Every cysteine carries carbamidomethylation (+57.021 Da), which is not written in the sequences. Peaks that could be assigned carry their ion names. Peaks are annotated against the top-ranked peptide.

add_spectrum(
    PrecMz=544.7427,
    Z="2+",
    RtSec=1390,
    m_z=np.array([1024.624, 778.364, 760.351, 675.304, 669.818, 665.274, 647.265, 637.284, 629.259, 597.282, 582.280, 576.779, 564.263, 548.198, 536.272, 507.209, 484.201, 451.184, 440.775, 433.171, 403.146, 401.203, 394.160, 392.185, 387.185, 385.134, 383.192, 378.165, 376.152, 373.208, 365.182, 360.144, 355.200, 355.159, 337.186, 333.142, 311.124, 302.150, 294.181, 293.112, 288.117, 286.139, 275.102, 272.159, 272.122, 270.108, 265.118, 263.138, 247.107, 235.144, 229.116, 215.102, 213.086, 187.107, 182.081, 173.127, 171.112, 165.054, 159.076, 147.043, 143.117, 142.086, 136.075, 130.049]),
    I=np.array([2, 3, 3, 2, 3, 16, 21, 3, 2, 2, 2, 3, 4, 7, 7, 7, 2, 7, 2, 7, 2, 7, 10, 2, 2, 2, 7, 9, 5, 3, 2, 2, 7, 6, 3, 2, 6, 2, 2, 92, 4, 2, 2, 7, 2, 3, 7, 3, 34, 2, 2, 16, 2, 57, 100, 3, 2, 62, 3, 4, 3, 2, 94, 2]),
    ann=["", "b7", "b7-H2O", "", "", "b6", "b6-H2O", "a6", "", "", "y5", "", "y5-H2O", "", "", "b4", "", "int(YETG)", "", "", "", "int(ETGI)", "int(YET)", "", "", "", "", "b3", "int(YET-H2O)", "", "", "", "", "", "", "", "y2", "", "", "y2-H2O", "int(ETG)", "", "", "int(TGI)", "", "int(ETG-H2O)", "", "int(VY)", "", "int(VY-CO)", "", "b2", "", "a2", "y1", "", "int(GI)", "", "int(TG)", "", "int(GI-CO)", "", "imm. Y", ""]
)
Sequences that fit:
#1 DVYETGIEY (0.99)
Calculated mass: 1087.4710 Da
Mass error: -0.1 ppm
Explained intensity: 71%
Species: Mus musculus
Peptide ends: one end was not made by the enzyme
Order not shown by the fragments: D1-V2, T5-G6

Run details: The biological material was derived from Mus musculus. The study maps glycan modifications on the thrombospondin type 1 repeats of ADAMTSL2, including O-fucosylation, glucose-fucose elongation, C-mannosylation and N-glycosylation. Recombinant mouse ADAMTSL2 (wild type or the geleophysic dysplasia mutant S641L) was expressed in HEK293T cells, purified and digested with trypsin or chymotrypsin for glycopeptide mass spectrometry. The sample: strain: HEK293T (expression host); material: purified recombinant ADAMTSL2-Myc-6xHis protein. Enzyme: chymotrypsin. Spectra were acquired by HCD fragmentation; the instrument was Q Exactive.